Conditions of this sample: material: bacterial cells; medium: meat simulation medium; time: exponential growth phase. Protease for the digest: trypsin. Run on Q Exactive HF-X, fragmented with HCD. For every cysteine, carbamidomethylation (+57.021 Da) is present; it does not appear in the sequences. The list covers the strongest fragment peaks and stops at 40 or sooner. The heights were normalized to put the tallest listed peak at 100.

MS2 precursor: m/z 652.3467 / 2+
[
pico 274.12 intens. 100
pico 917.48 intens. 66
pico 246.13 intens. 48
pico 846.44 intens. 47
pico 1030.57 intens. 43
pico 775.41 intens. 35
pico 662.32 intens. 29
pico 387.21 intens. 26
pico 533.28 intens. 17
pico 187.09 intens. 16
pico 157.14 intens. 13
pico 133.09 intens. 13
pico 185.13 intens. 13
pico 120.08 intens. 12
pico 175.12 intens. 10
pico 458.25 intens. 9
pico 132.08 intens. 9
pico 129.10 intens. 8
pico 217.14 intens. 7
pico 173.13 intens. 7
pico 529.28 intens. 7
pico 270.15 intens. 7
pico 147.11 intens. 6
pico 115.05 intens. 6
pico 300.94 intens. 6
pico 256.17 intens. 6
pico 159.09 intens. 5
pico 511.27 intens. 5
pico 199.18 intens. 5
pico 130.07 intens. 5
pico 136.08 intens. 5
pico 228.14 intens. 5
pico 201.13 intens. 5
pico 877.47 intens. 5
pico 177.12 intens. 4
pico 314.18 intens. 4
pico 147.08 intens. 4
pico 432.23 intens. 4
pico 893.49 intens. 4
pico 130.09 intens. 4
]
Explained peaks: 157.14 is int. LA-28 | 159.09 is imm. W | 175.12 is y1 | 185.13 is int. LA | 246.13 is a2 | 256.17 is int. LAA | 274.12 is b2 | 314.18 is int. ALE | 387.21 is b3 | 432.23 is y3 | 458.25 is b4 | 511.27 is b5-18 | 529.28 is b5 | 533.28 is y4 | 662.32 is y5 | 775.41 is y6 | 846.44 is y7 | 917.48 is y8 | 1030.57 is y9
Assignment: SWLAALETQER (firm)
Modified residues: none
Chemical formula: C57H90N16O19
Error: +16.9 ppm
Explained intensity: 77%
Bonds covered: 8 of 10
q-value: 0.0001
From protein: DNA mismatch repair protein MutS (mutS, A0A1D2LYB1)
Species: Brochothrix thermosphacta
Stretches of unproven order: S1-W2, Q9-E10